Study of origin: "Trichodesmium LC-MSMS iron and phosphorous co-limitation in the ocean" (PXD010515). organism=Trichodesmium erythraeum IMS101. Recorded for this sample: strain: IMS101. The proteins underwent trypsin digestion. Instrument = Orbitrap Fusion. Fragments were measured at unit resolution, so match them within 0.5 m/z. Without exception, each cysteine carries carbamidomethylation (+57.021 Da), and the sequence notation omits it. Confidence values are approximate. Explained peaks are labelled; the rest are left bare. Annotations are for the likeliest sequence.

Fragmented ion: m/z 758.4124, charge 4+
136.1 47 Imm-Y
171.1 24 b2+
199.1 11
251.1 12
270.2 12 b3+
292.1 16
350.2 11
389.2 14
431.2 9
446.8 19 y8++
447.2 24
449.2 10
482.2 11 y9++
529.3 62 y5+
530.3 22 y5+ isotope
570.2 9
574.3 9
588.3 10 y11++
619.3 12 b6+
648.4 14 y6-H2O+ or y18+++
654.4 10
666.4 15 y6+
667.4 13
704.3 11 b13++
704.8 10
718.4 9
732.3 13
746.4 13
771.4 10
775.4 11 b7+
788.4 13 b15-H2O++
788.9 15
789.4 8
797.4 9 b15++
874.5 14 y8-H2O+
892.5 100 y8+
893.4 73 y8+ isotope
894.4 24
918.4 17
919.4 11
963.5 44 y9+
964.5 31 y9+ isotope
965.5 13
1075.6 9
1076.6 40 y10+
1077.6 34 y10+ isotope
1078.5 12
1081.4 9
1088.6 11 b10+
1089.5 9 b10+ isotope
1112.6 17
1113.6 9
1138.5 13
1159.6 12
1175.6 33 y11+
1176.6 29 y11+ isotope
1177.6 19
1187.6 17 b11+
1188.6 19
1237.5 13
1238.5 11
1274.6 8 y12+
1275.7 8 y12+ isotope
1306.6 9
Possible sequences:
1. IGVFTTRPDTVYGVSYVVLAPEHPLTAK: 0.99
Modified residues: none
Chemical formula: C141H220N34O40
Monoisotopic mass: 3029.6226 Da
Mass error: -0.7 ppm
Explained intensity: 63%
Source protein: Leucine--tRNA ligase (leuS, Q114V5)
Position in protein: 244-271
Neutral mass: 3029.620 Da